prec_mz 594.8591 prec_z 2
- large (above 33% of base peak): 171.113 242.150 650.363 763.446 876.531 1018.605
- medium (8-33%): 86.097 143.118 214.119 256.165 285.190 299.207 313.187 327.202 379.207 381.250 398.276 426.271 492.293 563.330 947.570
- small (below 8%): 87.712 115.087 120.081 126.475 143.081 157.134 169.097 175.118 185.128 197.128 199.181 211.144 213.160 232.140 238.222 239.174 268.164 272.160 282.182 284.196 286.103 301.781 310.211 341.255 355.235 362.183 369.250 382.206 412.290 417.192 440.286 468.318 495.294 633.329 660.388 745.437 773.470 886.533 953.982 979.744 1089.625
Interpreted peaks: {"175.118": "y1", "232.140": "y2", "379.207": "y3", "492.293": "y4", "563.330": "y5", "650.363": "y6", "763.446": "y7", "876.531": "y8", "947.570": "y9", "1018.605": "y10", "171.113": "b2", "242.150": "b3", "313.187": "b4", "426.271": "b5", "362.183": "y3-NH3", "633.329": "y6-NH3", "745.437": "y7-H2O", "143.118": "a2", "285.190": "a4", "398.276": "a5", "115.087": "AA-CO internal", "143.081": "AA internal", "157.134": "AL-CO internal", "185.128": "AL internal", "214.119": "AAA internal", "256.165": "AAL internal", "272.160": "LSA internal", "327.202": "AAAL internal", "369.250": "AALL internal", "86.097": "imm L/I", "120.081": "imm F"}
First choice: VAAALLSALFGR (99%)
Mods: none
Formula: C55H93N15O14
Monoisotopic mass: 1187.7026 Da
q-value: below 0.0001
Source protein: Glycogen debranching enzyme (SMACR_01428, A0A8S8ZXT7)
Residues: 389-400
Organism: Sordaria macrospora
Residues the ladder does not order: V1-A2

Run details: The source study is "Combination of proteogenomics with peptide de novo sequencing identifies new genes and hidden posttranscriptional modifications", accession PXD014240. Species of origin: Sordaria macrospora. The sample: strain: R19027 (wild type); genotype: wild type; genome: PRJNA391581; material: mycelium; time: 7 days; medium: BMM liquid medium; method: trypsin digestion, pH 8. Enzyme: trypsin.